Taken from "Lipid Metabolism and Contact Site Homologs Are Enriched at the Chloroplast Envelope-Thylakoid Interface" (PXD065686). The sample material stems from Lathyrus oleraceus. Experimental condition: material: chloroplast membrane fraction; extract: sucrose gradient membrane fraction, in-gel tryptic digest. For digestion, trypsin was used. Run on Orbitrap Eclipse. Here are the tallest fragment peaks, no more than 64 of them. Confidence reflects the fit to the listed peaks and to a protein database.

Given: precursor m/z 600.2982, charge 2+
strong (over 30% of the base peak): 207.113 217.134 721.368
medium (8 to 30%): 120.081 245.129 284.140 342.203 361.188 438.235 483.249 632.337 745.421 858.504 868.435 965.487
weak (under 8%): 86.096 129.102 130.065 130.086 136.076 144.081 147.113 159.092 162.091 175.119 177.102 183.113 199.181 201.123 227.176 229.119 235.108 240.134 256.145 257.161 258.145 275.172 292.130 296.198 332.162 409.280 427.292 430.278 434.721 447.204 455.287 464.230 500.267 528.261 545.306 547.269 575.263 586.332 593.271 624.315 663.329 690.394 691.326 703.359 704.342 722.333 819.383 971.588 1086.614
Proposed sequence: SFPFPWYQK [high]
Modified residues: none
Calculated mass: 1198.5811 Da
Mass error: +0.6 ppm
Intensity explained: 72%
Cleavages seen: 7 of 8
Species: Pisum sativum
Neutral mass: 1198.582 Da
Marked peaks: imm(F) (120.081), y1-H2O (129.102), y1-NH3 (130.086), imm(Y) (136.076), y1 (147.113), imm(W) (159.092), a2 (207.113), FP-CO internal (217.134), b2 (235.108), FP internal (245.129), PW-CO internal (256.145), y2-H2O (257.161), y2-NH3 (258.145), y2 (275.172), PW internal (284.140), YQ internal (292.130), b3 (332.162), y5^2+ (361.188), y6^2+ (434.721), y3 (438.235), PWY internal (447.204), y7^2+ (483.249), PFPW internal (528.261), PWYQ internal (575.263), y4 (624.315), PFPWY internal (691.326), y5-NH3 (704.342), y5 (721.368), PFPWYQ internal (819.383), y6 (868.435), y7 (965.487)
Likely also present: LDLLLSDAALR, charge 2, m/z 600.35; its peaks: y1 (175.119), b2 (229.119), b3 (342.203), y4 (430.278), b4 (455.287), y5 (545.306), y6 (632.337), y7 (745.421), y8 (858.504), y9 (971.588), y10 (1086.614)